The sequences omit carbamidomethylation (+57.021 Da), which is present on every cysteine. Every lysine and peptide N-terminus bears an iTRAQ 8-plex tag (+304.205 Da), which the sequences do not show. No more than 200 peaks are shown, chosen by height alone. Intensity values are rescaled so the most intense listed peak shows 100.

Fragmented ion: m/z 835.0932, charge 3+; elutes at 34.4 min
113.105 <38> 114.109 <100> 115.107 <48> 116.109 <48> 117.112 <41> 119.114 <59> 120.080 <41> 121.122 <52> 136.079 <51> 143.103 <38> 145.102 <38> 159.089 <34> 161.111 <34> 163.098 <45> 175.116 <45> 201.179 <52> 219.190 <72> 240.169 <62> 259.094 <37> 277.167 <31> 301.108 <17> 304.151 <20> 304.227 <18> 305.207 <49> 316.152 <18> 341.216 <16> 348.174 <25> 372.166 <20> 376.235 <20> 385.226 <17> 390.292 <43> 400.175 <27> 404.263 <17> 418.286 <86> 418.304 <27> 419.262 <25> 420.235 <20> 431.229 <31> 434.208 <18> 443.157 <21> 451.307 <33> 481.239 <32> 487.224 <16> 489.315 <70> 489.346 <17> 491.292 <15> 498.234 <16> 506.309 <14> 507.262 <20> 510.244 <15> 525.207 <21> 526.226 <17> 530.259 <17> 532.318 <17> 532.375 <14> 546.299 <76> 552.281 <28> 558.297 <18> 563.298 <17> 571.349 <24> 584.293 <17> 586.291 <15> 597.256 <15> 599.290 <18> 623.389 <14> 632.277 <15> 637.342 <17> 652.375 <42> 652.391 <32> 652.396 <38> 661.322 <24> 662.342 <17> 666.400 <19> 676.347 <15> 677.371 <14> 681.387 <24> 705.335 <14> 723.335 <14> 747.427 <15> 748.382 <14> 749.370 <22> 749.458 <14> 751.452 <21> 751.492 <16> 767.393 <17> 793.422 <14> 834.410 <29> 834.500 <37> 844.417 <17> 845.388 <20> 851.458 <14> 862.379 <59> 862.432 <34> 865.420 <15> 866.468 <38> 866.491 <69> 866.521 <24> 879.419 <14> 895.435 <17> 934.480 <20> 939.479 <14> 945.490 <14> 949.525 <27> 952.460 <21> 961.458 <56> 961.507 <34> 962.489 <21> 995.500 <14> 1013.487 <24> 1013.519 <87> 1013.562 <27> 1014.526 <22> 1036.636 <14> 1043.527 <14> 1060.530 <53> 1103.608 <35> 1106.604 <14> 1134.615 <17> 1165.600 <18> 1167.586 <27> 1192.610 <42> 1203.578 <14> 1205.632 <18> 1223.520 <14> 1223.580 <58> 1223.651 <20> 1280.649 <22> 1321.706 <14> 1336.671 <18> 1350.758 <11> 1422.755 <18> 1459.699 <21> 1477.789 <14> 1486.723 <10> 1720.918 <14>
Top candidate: IAYVDM[+15.9949]PGIYVVNSDGSNLR
Reliability: almost certain
Chemical formula: C103[13C]7H175N28[15N]O35S; Precursor error: -6.1 ppm; Share of listed intensity explained: 32%; Bond coverage: 13 of 19; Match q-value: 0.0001
Interpreted peaks:
reporter ion	113.105
reporter ion	114.109
reporter ion	115.107
reporter ion	116.109
reporter ion	117.112
reporter ion	119.114
reporter ion	121.122
y1	175.116
y3-17	385.226
a1	390.292
b1	418.304
y9^2	481.239
y5	546.299
b3	652.396
y6	661.322
b4	751.452
y8-17	845.388
y8	862.379
b5	866.491
b6-64	949.525
y9	961.458
b6-18	995.500
b6	1013.519
b6+i	1014.526
y10	1060.530
b8	1167.586
y11	1223.580
y12	1336.671

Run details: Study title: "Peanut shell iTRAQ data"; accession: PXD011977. Species sampled: Arachis hypogaea. Experimental condition: run type: fraction series; material: shell; extract: high-pH reversed-phase peptide fraction; itraq channels: mixed treatment conditions. Enzyme: trypsin. The spectra were recorded on TripleTOF 5600.